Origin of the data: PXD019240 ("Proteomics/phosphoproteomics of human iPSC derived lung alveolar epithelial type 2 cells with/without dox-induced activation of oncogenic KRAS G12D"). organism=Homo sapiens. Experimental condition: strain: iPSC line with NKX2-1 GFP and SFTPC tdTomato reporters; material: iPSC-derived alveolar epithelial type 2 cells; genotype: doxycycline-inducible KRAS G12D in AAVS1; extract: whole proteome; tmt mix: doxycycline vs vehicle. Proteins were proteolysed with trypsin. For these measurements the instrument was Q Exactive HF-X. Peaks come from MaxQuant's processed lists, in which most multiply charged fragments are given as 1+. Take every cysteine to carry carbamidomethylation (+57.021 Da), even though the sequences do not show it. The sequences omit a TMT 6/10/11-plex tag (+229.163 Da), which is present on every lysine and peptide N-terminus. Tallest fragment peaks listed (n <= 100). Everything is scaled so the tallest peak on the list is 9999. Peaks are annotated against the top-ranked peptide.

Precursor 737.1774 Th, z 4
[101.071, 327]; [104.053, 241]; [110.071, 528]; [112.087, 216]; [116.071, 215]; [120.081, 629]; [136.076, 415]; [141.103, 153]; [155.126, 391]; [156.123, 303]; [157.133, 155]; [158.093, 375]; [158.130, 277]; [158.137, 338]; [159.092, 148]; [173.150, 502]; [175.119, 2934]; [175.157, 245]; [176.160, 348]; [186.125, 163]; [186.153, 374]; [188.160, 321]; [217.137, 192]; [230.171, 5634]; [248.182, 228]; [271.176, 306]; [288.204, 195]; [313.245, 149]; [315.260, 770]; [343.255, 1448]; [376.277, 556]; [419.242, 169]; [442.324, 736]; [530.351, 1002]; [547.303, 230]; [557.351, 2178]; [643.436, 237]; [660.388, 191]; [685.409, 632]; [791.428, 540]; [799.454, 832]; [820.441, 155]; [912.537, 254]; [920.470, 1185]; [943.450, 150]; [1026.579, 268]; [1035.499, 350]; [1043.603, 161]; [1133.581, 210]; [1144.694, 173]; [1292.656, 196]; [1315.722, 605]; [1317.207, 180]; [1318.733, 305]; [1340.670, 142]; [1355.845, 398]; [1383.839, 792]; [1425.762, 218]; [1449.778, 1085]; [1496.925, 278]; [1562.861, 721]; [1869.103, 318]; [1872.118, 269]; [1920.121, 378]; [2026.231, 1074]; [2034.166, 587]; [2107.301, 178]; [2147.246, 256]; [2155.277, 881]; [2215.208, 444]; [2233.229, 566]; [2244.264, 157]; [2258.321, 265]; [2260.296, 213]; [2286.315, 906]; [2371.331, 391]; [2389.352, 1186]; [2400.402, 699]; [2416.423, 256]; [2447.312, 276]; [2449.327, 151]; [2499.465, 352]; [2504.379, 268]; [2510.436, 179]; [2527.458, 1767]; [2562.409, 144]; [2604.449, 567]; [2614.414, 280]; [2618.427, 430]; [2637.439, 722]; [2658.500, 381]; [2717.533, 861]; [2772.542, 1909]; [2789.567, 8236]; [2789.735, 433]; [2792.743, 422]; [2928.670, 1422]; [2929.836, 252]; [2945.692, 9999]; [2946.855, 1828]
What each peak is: 2945.692 (p), 230.171 (whole tag), 175.119 (y1), 557.351 (b3), 2527.458 (b16), 343.255 (b1), 2389.352 (y16), 920.470 (y7), 1449.778 (y10), 2026.231 (b12), 2286.315 (b14), 2155.277 (b13), 799.454 (b5), 1383.839 (b8), 315.260 (a1), 442.324 (b2), 1562.861 (y11), 685.409 (b4), 2034.166 (y13), 791.428 (y6), 1355.845 (a8), 2371.331 (y16-H2O), 2658.500 (b17), 1920.121 (y12), 158.093 (y1-NH3), 2499.465 (a16), 1035.499 (y8), 101.071 (Q immonium), 271.176 (y2-NH3), 1496.925 (b9), 1026.579 (b7), 2504.379 (y17), 2258.321 (a14), 2147.246 (y14), 912.537 (b6), 104.053 (M immonium), 547.303 (y4), 112.087 (R-NH3 immonium), 288.204 (y2), 660.388 (y5), 2510.436 (b16-NH3), 419.242 (y3), 2244.264 (y15-NH3)
Possible peptides: {"LVDQNLNKIGKDEMLQMIR": "high"}
Modified residues: only the fixed ones
Formula: C120[13C]12H228N31[15N]3O36S2
Precursor mass error: -0.2 ppm
Intensity explained: 58%
Bond coverage: 17 of 18
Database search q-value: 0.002
From protein: SWI/SNF-related matrix-associated actin-dependent regulator of chromatin subfamily A member 5 (SMARCA5, O60264)
Location: 637-655
Observed mass: 2944.680 Da
Order not fixed by the main ion series: G10-K11